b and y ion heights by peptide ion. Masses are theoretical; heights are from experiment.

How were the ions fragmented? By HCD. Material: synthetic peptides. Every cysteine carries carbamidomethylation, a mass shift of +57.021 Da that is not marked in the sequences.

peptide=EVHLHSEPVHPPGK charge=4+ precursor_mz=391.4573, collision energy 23
147.11 : 4 <y1>
199.62 : 100 <y4++>
204.13 : 4 <y2>
229.12 : 2 <b2>
268.15 : 5 <y5++>
301.19 : 31 <y3>
308.66 : 3 <b5++>
316.50 : 1 <y9+++>
352.18 : 1 <b6++>
362.19 : 7 <y10+++>
366.21 : 29 <y7++>
389.20 : 4 <b10+++>
398.24 : 71 <y4>
399.88 : 20 <y11+++>
416.70 : 2 <b7++>
445.57 : 38 <y12+++>
465.23 : 8 <b8++>
472.91 : 16 <b13+++>
474.25 : 8 <y9++>
478.59 : 6 <y13+++>
479.26 : 3 <b4>
514.76 : 3 <b9++>
535.30 : 6 <y5>
542.78 : 6 <y10++>
583.29 : 5 <b10++>
599.32 : 5 <y11++>
616.32 : 1 <b5>
731.42 : 8 <y7>
832.39 : 2 <b7>
1028.52 : 5 <b9>

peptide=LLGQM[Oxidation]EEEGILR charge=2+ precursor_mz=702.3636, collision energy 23
175.12 : 13 <y1>
227.18 : 27 <b2>
284.20 : 3 <b3>
288.20 : 19 <y2>
401.29 : 2 <y3>
412.26 : 9 <b4>
458.31 : 14 <y4>
496.74 : 11 <y8++>
559.29 : 5 <b5>
560.77 : 15 <y9++>
587.35 : 10 <y5>
589.28 : 100 <y10++>
645.82 : 42 <y11++>
688.33 : 4 <b6>
716.39 : 13 <y6>
817.38 : 4 <b7>
845.44 : 19 <y7>
946.42 : 5 <b8>
992.47 : 28 <y8>
1003.44 : 3 <b9>
1116.52 : 8 <b10>
1120.53 : 3 <y9>
1177.55 : 52 <y10>
1229.61 : 5 <b11>

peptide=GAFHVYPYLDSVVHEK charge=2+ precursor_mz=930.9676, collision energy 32
147.11 : 7 <y1>
276.16 : 7 <y2>
413.19 : 98 <b4>
512.26 : 100 <b5>
524.77 : 3 <b9++>
611.35 : 4 <y5>
675.32 : 48 <b6>
698.38 : 21 <y6>
793.40 : 9 <y13++>
813.41 : 11 <y7>
866.94 : 3 <y14++>
926.49 : 6 <y8>
935.44 : 5 <b8>
1089.56 : 9 <y9>
1163.55 : 5 <b10>
1186.61 : 76 <y10>
1250.58 : 4 <b11>
1349.67 : 83 <y11>
1448.74 : 38 <y12>
1585.80 : 3 <y13>

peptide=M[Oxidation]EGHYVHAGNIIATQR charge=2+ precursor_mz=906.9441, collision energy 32
175.12 : 12 <y1>
277.09 : 4 <b2>
303.18 : 5 <y2>
334.11 : 4 <b3>
404.23 : 8 <y3>
471.17 : 26 <b4>
475.26 : 14 <y4>
540.80 : 5 <y10++>
556.73 : 4 <b10++>
588.35 : 11 <y5>
613.27 : 2 <b11++>
634.23 : 21 <b5>
669.82 : 1 <b12++>
671.86 : 7 <y12++>
701.43 : 4 <y6>
733.30 : 19 <b6>
740.39 : 12 <y13++>
768.91 : 20 <y14++>
815.47 : 6 <y7>
833.43 : 6 <y15++>
870.36 : 8 <b7>
872.49 : 40 <y8>
941.39 : 4 <b8>
943.53 : 52 <y9>
1080.59 : 100 <y10>
1112.46 : 2 <b10>
1179.66 : 46 <y11>
1225.54 : 3 <b11>
1338.63 : 2 <b12>
1342.72 : 32 <y12>
1479.78 : 1 <y13>
1536.80 : 2 <y14>
1665.85 : 2 <y15>

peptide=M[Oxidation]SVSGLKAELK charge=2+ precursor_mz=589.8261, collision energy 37
147.11 : 48 <y1>
235.07 : 80 <b2>
260.20 : 63 <y2>
334.14 : 43 <b3>
379.74 : 3 <y7++>
389.24 : 9 <y3>
421.18 : 3 <b4>
423.26 : 13 <y8++>
460.28 : 40 <y4>
472.79 : 9 <y9++>
478.20 : 1 <b5>
516.31 : 5 <y10++>
588.37 : 28 <y5>
701.46 : 9 <y6>
719.38 : 1 <b7>
758.48 : 36 <y7>
790.41 : 4 <b8>
845.51 : 100 <y8>
919.46 : 8 <b9>
944.58 : 30 <y9>
1031.61 : 16 <y10>

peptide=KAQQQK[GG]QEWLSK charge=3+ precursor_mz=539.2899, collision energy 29
147.11 : 44 <y1>
200.14 : 14 <b2>
228.63 : 4 <b4++>
234.14 : 100 <y2>
292.66 : 2 <b5++>
328.20 : 25 <b3>
347.23 : 40 <y3>
395.71 : 4 <y6++>
413.73 : 25 <b6++>
456.26 : 17 <b4>
477.76 : 11 <b7++>
516.78 : 23 <y7++>
533.31 : 62 <y4>
542.28 : 12 <b8++>
580.81 : 5 <y8++>
584.32 : 45 <b5>
644.84 : 5 <y9++>
662.35 : 81 <y5>
691.86 : 17 <b10++>
708.87 : 5 <y10++>
735.38 : 9 <b11++>
744.38 : 16 <y11++>
790.41 : 71 <y6>
826.45 : 7 <b6>
1032.55 : 16 <y7>
1083.55 : 4 <b8>
1160.61 : 2 <y8>